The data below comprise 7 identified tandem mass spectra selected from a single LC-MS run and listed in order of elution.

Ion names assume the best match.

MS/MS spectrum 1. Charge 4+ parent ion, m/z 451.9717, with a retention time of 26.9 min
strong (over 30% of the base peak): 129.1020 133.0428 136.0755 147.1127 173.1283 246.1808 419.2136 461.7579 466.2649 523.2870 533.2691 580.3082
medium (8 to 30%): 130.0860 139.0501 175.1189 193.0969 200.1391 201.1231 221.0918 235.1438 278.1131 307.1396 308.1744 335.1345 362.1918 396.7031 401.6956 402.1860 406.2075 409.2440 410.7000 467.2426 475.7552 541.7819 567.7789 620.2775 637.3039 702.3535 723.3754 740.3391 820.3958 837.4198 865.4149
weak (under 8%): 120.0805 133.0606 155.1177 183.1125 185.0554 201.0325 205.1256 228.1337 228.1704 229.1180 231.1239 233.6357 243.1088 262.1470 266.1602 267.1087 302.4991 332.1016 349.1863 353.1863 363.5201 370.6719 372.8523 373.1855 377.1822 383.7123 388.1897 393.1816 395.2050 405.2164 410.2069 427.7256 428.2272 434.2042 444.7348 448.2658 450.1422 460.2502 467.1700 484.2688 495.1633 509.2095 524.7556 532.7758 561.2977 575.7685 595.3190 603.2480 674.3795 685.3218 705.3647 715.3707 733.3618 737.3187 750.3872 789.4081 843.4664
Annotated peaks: 147.1127 y1 +K; 246.1808 y2 +V; 409.2440 y3 +Y; 205.1256 y3 2+; 466.2649 y4 +G; 233.6357 y4 2+; 523.2870 y5 +G; 262.1470 y5 2+; 580.3082 y6 +G; 740.3391 y7 +C(cam); 370.6719 y7 2+; 201.1231 b2 +TV; 595.3190 b5 +KHE; 723.3754 b6 +Q; 362.1918 b6 2+; 837.4198 b7 +N; 419.2136 b7 2+; 475.7552 b8 2+ +I; 533.2691 b9 2+ +D; 129.1020 y1-H2O; 130.0860 y1-NH3; 228.1704 y2-H2O; 183.1125 b2-H2O; 448.2658 b4-H2O; 705.3647 b6-H2O; 353.1863 b6-H2O 2+; 820.3958 b7-NH3; 410.2069 b7-H2O 2+; 410.7000 b7-NH3 2+; 467.2426 b8-NH3 2+; 524.7556 b9-NH3 2+; 173.1283 a2; 193.0969 int(GY-CO); 200.1391 int(NI-CO); 221.0918 int(GY); 228.1337 int(NI); 229.1180 int(ID); 243.1088 int(QN); 266.1602 int(KH); 267.1087 int(HE); 278.1131 int(GGY); 332.1016 int(C(cam)GGG); 335.1345 int(GGGY); 377.1822 int(GGYV); 395.2050 int(KHE); 509.2095 int(HEQN); 133.0428 Imm-C(cam); 136.0755 Imm-Y
Possible peptides:
1. TVKHEQNIDC(cam)GGGYVK [firm, 99%]
Measured neutral mass: 1803.858 Da

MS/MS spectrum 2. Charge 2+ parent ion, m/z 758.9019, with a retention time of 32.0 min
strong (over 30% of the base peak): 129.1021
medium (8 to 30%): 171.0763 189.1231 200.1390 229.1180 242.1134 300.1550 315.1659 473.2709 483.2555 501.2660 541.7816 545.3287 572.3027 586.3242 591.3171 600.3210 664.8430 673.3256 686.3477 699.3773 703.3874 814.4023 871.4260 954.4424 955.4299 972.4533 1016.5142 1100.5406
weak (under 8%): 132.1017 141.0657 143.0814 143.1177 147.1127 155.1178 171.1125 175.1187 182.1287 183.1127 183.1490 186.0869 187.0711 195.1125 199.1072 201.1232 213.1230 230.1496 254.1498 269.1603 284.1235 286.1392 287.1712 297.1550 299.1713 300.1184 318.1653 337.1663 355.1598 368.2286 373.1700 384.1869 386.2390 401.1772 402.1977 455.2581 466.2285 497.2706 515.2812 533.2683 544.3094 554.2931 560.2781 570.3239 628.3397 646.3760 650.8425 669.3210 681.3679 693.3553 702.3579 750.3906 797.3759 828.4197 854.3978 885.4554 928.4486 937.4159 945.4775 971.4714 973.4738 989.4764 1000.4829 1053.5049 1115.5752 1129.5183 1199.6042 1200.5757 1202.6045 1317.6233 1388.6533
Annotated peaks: 132.1017 y1 +I; 189.1231 y2 +G; 318.1653 y3 +E; 545.3287 y5 +KV; 646.3760 y6 +T; 200.1390 b2 +KA; 315.1659 b3 +D; 402.1977 b4 +S; 501.2660 b5 +V; 572.3027 b6 +A; 686.3477 b7 +N; 814.4023 b8 +Q; 871.4260 b9 +G; 600.3210 b12 2+ +TKV; 664.8430 b13 2+ +E; 693.3553 b14 2+ +G; 171.1125 y2-H2O; 300.1550 y3-H2O; 182.1287 b2-H2O; 183.1127 b2-NH3; 297.1550 b3-H2O; 384.1869 b4-H2O; 483.2555 b5-H2O; 554.2931 b6-H2O; 669.3210 b7-NH3; 797.3759 b8-NH3; 854.3978 b9-NH3; 541.7816 b11-H2O 2+; 591.3171 b12-H2O 2+; 287.1712 a3; 473.2709 a5; 544.3094 a6; 750.3906 prec-NH3 2+; 286.1392 int(VEG); 373.1700 int(ADSV); 386.2390 int(GTKV); 401.1772 int(NQGT)
Possible peptides:
1. KADSVANQGTKVEGI [firm, 99%]
Measured neutral mass: 1515.789 Da

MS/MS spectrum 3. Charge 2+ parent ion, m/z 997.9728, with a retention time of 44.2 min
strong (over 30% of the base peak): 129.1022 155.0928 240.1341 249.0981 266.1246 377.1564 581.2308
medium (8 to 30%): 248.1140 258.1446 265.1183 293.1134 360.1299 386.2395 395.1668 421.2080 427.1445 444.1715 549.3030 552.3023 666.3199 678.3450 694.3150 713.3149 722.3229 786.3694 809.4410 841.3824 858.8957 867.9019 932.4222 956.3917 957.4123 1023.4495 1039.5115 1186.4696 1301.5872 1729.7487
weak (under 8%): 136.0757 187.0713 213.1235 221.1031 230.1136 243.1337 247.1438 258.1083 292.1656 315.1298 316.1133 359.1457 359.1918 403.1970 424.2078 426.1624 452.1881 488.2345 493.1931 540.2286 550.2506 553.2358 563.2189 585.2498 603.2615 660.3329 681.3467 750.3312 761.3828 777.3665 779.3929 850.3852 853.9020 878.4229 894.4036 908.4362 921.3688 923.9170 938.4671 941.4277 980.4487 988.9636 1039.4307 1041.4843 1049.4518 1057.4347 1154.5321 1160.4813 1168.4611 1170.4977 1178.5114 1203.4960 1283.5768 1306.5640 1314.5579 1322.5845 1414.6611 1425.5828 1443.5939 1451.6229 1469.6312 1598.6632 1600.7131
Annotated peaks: 424.2078 y3 +YEI; 552.3023 y4 +K; 681.3467 y5 +E; 809.4410 y6 +K; 266.1246 b2 +HQ; 395.1668 b3 +E; 452.1881 b4 +G; 581.2308 b5 +E; 694.3150 b6 +I; 841.3824 b7 +F; 722.3229 b12 2+; 786.3694 b13 2+ +K; 867.9019 b14 2+ +Y; 932.4222 b15 2+ +E; 243.1337 y2-H2O; 248.1140 b2-H2O; 249.0981 b2-NH3; 377.1564 b3-H2O; 563.2189 b5-H2O; 713.3149 b12-H2O 2+; 777.3665 b13-H2O 2+; 858.8957 b14-H2O 2+; 923.9170 b15-NH3 2+; 553.2358 a5; 666.3199 a6; 988.9636 prec-H2O 2+; 187.0713 int(EG); 230.1136 int(QE-CO); 240.1341 int(EK-H2O); 258.1083 int(QE); 258.1446 int(EK); 265.1183 int(YE-CO); 292.1656 int(KY); 293.1134 int(YE); 315.1298 int(QEG); 316.1133 int(EGE); 359.1918 int(TEK); 386.2395 int(KEK); 403.1970 int(EKY-H2O); 421.2080 int(EKY); 444.1715 int(QEGE); 488.2345 int(TEKE); 493.1931 int(FDTE); 549.3030 int(KEKY); 550.2506 int(EKYE); 136.0757 Imm-Y
Possible peptides:
1. HQEGEIFDTEKEKYEI [firm, 99%]
Measured neutral mass: 1993.931 Da

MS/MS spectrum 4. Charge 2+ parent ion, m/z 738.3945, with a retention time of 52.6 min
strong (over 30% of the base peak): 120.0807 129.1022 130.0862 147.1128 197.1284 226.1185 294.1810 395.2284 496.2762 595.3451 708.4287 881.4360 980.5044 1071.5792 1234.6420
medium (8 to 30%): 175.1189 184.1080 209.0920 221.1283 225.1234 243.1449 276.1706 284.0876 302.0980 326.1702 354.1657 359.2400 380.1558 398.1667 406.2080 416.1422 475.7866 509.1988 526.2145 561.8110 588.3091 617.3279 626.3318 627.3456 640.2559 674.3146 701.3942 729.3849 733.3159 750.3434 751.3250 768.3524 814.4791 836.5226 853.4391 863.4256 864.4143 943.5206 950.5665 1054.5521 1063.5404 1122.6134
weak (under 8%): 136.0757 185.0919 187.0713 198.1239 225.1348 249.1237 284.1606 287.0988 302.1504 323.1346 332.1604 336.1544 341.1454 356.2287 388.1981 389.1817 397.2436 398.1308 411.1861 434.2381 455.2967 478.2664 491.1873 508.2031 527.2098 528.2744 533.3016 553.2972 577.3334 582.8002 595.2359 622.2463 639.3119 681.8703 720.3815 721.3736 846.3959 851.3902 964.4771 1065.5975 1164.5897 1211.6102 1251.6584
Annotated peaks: 147.1128 y1 +K; 294.1810 y2 +F; 395.2284 y3 +T; 496.2762 y4 +T; 595.3451 y5 +V; 708.4287 y6 +L; 836.5226 y7 +K; 950.5665 y8 +N; 475.7866 y8 2+; 1065.5975 y9 +D; 533.3016 y9 2+; 1122.6134 y10 +G; 561.8110 y10 2+; 1251.6584 y11 +E; 626.3318 y11 2+; 225.1234 b2 +(pyro)-QL; 354.1657 b3 +E; 411.1861 b4 +G; 526.2145 b5 +D; 640.2559 b6 +N; 768.3524 b7 +K; 881.4360 b8 +L; 980.5044 b9 +V; 129.1022 y1-H2O; 130.0862 y1-NH3; 276.1706 y2-H2O; 478.2664 y4-H2O; 577.3334 y5-H2O; 553.2972 y10-NH3 2+; 1234.6420 y11-NH3; 617.3279 y11-H2O 2+; 336.1544 b3-H2O; 508.2031 b5-H2O; 622.2463 b6-H2O; 750.3434 b7-H2O; 751.3250 b7-NH3; 863.4256 b8-H2O; 864.4143 b8-NH3; 1063.5404 b10-H2O; 1164.5897 b11-H2O; 582.8002 b11-H2O 2+; 197.1284 a2; 326.1702 a3; 853.4391 a8; 729.3849 prec-H2O 2+; 187.0713 int(EG); 221.1283 int(TF-CO); 243.1449 int(NK); 249.1237 int(TF); 284.0876 int(EGD-H2O); 287.0988 int(GDN); 302.0980 int(EGD); 356.2287 int(NKL); 416.1422 int(EGDN); 455.2967 int(NKLV); 120.0807 Imm-F
Possible peptides:
1. (pyro)-QLEGDNKLVTTFK [firm, 99%]
Measured neutral mass: 1474.774 Da

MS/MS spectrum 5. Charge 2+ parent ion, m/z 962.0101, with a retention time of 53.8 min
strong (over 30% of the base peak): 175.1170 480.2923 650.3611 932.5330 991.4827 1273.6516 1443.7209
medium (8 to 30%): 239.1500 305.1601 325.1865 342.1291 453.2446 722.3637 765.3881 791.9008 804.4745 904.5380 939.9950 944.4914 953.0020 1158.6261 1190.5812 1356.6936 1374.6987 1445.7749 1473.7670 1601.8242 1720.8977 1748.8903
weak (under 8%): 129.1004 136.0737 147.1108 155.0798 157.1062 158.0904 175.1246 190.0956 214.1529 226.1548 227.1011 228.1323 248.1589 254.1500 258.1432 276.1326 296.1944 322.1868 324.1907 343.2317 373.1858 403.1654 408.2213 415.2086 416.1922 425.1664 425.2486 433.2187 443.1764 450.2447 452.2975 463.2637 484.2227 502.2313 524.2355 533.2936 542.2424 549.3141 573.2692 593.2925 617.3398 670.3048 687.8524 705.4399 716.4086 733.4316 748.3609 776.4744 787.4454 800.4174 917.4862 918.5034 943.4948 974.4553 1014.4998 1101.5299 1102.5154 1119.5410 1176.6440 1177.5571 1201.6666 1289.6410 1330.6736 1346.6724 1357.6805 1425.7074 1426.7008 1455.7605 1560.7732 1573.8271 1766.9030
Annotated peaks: 175.1170 y1 +R; 322.1868 y2 +F; 450.2447 y3 +Q; 549.3141 y4 +V; 650.3611 y5 +T; 765.3881 y6 +D; 991.4827 y8 +PE; 1119.5410 y9 +Q; 1190.5812 y10 +A; 1289.6410 y11 +V; 1346.6724 y12 +G; 1443.7209 y13 +P; 722.3637 y13 2+; 800.4174 y14 2+ +R; 324.1907 b3 +(pyro)-QLV; 480.2923 b4 +R; 733.4316 b7 +PGV; 804.4745 b8 +A; 932.5330 b9 +Q; 1158.6261 b11 +PE; 1273.6516 b12 +D; 1374.6987 b13 +T; 687.8524 b13 2+; 1473.7670 b14 +V; 1601.8242 b15 +Q; 1748.8903 b16 +F; 157.1062 y1-H2O; 158.0904 y1-NH3; 305.1601 y2-NH3; 433.2187 y3-NH3; 748.3609 y6-NH3; 974.4553 y8-NH3; 1101.5299 y9-H2O; 1102.5154 y9-NH3; 1425.7074 y13-H2O; 1426.7008 y13-NH3; 791.9008 y14-NH3 2+; 463.2637 b4-NH3; 617.3398 b6-NH3; 716.4086 b7-NH3; 787.4454 b8-NH3; 1356.6936 b13-H2O; 1357.6805 b13-NH3; 1455.7605 b14-H2O; 296.1944 a3; 452.2975 a4; 705.4399 a7; 776.4744 a8; 904.5380 a9; 1445.7749 a14; 1573.8271 a15; 1720.8977 a16; 953.0020 prec-H2O 2+; 155.0798 int(PG); 227.1011 int(PE); 228.1323 int(VQ); 254.1500 int(PGV); 276.1326 int(QF); 325.1865 int(PGVA); 342.1291 int(PED); 443.1764 int(PEDT); 453.2446 int(PGVAQ); 542.2424 int(PEDTV); 670.3048 int(PEDTVQ)
Possible peptides:
1. (pyro)-QLVRPGVAQPEDTVQFR [firm, 99%]
Measured neutral mass: 1922.006 Da

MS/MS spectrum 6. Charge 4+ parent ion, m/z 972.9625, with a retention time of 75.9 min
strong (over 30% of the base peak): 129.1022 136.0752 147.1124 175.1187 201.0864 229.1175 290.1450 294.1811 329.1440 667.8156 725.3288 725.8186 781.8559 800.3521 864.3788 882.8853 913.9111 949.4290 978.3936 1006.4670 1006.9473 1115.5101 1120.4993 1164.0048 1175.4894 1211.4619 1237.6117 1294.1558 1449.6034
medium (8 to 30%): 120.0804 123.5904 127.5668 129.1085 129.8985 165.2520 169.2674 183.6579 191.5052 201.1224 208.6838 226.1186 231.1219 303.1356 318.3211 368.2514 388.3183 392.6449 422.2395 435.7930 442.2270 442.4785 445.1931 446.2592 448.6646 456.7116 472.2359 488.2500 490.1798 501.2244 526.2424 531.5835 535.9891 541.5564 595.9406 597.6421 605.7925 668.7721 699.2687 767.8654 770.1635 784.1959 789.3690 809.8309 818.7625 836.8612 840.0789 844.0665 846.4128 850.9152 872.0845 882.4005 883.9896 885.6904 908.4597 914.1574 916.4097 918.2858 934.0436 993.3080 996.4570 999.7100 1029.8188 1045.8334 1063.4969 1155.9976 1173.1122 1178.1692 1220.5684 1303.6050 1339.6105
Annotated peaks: 147.1124 y1 +K; 294.1811 y2 +F; 422.2395 y3 +Q; 1006.4670 y16 2+; 1220.5684 y20 2+; 229.1175 b2 +LD; 472.2359 b4 +KD; 667.8156 b11 2+; 725.3288 b12 2+ +D; 781.8559 b13 2+ +L; 882.8853 b15 2+ +SD; 996.4570 b17 2+ +LN; 129.1022 y1-H2O; 526.2424 b5-NH3; 201.1224 a2; 120.0804 Imm-F; 136.0752 Imm-Y
Possible peptides:
1. LDKDALRDEYDDLSDLNAVQMESVREWEMQFK [good, 90%]
Measured neutral mass: 3887.821 Da

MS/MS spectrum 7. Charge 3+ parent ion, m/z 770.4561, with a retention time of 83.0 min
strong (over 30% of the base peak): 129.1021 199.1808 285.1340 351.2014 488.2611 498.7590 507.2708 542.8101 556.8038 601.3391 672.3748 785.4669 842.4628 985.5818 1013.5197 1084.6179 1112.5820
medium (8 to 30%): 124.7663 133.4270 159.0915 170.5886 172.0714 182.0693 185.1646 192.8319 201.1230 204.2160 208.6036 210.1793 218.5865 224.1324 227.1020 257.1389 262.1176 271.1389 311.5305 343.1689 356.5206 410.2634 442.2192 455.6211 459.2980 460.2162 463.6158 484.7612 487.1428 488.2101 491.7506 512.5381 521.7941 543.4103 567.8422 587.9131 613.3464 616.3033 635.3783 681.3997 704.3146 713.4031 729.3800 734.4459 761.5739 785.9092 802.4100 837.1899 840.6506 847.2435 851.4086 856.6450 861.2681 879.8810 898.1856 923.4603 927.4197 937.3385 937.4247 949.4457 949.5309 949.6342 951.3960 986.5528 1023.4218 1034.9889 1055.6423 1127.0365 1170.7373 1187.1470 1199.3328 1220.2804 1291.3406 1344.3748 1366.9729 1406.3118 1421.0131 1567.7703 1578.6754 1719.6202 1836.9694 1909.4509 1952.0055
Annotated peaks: 351.2014 y3 +FGK; 488.2611 y4 +H; 601.3391 y5 +I; 672.3748 y6 +A; 785.4669 y7 +L; 985.5818 y9 +TV; 734.4459 y14 2+; 227.1020 b2 +PE; 488.2101 b4 +NF; 616.3033 b5 +K; 729.3800 b6 +L; 842.4628 b7 +L; 1013.5197 b9 +GN; 507.2708 b9 2+; 1112.5820 b10 +V; 556.8038 b10 2+; 613.3464 b11 2+ +L; 713.4031 b13 2+ +VT; 129.1021 y1-H2O; 498.7590 b9-NH3 2+; 460.2162 a4; 271.1389 int(GNV)
Possible peptides:
1. PENFKLLGNVLVTVLAIHFGK [firm, 99%]
Measured neutral mass: 2308.346 Da

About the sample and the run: The sample under study is from Homo sapiens. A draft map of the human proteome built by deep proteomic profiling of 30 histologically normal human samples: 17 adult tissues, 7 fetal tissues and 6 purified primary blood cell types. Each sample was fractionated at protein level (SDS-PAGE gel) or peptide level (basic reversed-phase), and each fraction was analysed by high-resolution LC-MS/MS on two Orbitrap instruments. Recorded for this sample: clinical group: histologically normal; time: fetal; material: liver; extract: basic reversed-phase peptide fractionation; method: basic reversed-phase fractionation, LTQ Orbitrap Elite; fraction: 06. MS/MS fragmentation: HCD.